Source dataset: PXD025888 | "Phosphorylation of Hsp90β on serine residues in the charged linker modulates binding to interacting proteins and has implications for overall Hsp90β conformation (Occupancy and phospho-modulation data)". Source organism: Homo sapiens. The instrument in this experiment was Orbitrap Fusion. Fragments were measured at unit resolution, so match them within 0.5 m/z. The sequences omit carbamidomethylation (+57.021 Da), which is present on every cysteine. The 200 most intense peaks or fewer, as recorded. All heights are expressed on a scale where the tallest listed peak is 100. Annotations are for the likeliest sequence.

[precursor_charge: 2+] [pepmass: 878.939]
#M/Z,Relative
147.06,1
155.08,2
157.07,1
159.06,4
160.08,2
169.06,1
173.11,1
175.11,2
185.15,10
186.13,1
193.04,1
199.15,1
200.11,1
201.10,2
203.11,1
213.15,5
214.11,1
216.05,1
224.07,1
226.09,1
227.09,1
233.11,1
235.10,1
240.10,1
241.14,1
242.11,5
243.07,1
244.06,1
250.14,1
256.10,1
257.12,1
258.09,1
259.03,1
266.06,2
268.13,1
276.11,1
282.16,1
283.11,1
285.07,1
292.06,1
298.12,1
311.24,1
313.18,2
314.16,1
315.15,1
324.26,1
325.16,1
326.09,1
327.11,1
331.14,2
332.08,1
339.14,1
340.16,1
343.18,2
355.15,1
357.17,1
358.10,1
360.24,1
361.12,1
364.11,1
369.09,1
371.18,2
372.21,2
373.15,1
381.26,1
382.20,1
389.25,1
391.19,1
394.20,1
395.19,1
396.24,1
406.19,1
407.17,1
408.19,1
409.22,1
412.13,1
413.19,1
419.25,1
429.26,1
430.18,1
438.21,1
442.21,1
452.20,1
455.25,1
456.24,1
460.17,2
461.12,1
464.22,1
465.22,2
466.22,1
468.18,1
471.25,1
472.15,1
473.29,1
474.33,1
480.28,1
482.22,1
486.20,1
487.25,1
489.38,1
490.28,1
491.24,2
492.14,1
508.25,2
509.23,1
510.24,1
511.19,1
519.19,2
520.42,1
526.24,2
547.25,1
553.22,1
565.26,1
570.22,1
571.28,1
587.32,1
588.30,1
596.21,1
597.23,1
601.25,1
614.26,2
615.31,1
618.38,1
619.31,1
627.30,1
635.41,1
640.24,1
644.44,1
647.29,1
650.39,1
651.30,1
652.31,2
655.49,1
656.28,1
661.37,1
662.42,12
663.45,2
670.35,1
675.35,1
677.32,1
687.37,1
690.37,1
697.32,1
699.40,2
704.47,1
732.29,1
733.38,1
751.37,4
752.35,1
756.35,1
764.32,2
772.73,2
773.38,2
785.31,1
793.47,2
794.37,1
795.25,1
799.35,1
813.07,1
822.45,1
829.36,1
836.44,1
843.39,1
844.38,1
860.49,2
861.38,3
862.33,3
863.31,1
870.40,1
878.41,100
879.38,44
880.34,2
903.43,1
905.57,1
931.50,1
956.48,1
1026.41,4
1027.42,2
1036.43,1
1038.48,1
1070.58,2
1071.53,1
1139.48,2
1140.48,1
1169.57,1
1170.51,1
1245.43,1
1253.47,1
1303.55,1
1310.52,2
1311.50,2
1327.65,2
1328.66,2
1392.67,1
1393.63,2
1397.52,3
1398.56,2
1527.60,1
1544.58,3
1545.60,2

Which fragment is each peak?
y1 = 155.08; a2 = 185.15; b2 = 213.15; y2-H2O = 224.07; y2 = 242.11; y3-H2O = 339.14; y3 = 357.17; b3 = 360.24; a4 = 419.25; b4-H2O = 429.26; y4-H2O = 468.18; y9^2+ = 570.22; y5-H2O = 596.21; y5-NH3 = 597.23; b6-NH3 = 601.25; y5 = 614.26; y5 iso1 = 615.31; y12^2+ = 699.40; y6 = 751.37; y6 iso1 = 752.35; y14^2+ = 822.45; y8 = 1026.41; y8 iso1 = 1027.42; y9 = 1139.48; y9 iso1 = 1140.48; y11 = 1310.52; y11 iso1 = 1311.50; y12 = 1397.52; y12 iso1 = 1398.56; y13-NH3 = 1527.60; y13 = 1544.58; y13 iso1 = 1545.60

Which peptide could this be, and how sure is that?
IVFSGNLFQHQEDSK(+8)
How sure: 0.99

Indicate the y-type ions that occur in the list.
y1, y2, y3, y5, y6, y8, y9, y11, y12, y13 and y14.

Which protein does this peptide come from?
Protein Niban 2 (NIBAN2, Q96TA1), residues 69 to 83.